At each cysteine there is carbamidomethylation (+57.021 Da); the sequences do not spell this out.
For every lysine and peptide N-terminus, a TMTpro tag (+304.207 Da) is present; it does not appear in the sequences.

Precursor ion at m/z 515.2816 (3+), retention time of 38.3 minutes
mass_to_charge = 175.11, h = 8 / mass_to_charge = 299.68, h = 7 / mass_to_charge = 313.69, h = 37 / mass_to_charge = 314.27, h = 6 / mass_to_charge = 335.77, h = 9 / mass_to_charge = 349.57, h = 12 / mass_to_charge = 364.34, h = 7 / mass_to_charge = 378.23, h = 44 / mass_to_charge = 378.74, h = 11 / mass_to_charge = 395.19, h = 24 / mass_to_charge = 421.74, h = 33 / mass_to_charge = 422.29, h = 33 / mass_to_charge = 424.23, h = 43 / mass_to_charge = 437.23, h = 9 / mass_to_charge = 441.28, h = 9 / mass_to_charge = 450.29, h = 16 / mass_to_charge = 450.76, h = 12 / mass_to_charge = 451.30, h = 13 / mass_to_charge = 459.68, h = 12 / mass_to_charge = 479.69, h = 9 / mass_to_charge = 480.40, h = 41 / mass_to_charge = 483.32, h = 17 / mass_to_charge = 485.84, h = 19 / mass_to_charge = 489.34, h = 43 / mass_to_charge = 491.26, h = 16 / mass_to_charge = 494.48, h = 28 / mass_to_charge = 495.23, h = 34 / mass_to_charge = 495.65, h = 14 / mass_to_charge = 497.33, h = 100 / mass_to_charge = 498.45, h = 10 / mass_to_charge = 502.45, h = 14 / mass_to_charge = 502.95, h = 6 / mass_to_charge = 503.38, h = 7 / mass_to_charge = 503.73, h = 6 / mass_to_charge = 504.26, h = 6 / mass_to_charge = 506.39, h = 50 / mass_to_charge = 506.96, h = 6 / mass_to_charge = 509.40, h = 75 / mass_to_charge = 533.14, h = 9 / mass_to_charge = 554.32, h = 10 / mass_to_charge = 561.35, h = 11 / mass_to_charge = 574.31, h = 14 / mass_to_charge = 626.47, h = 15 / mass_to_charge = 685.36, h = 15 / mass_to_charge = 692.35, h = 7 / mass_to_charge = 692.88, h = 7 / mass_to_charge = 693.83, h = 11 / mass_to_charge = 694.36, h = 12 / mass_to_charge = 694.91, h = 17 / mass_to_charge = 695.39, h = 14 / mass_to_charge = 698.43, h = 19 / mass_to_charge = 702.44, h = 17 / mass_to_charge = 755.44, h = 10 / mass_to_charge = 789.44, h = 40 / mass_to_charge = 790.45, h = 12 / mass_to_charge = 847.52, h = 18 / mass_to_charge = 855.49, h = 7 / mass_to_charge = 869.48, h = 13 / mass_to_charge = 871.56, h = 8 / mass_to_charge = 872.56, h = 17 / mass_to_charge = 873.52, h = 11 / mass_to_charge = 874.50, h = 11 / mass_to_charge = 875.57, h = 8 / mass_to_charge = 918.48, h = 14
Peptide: IAHESGAHYVR
Assignment confidence: 99%
Monoisotopic mass: 1542.8228 Da; Mass error: +0.1 ppm; Intensity explained: 43%; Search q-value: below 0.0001; From protein: Radical SAM domain protein (KY5_6968c, A0A291QKE9); Location: 228-238; Organism: Streptomyces formicae; Observed mass: 1542.823 Da
Fragment annotation: 175.11 is y1 | 313.69 is b3^2+ | 378.23 is b4^2+ | 395.19 is y7^2+ | 421.74 is b5^2+ | 424.23 is b9^3+ | 437.23 is y3 | 450.29 is b6^2+ | 459.68 is y8^2+ | 485.84 is b7^2+ | 489.34 is b2 | 509.40 is p-H2O^3+ | 554.32 is b8^2+ | 574.31 is y4 | 626.47 is b3 | 685.36 is b10^2+ or y6-NH3 | 702.44 is y6 | 755.44 is b4 | 789.44 is y7 | 790.45 is y7 iso1 | 918.48 is y8

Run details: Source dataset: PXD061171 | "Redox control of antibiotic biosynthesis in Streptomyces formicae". The sample material stems from Streptomyces formicae. Sample conditions: material: whole-cell biomass; medium: SFM agar; time: 5 days growth. Enzymatic digestion was performed using trypsin. How were the spectra acquired? On Orbitrap Eclipse, using CID. Low-resolution MS/MS; allow 0.5 m/z on fragment masses.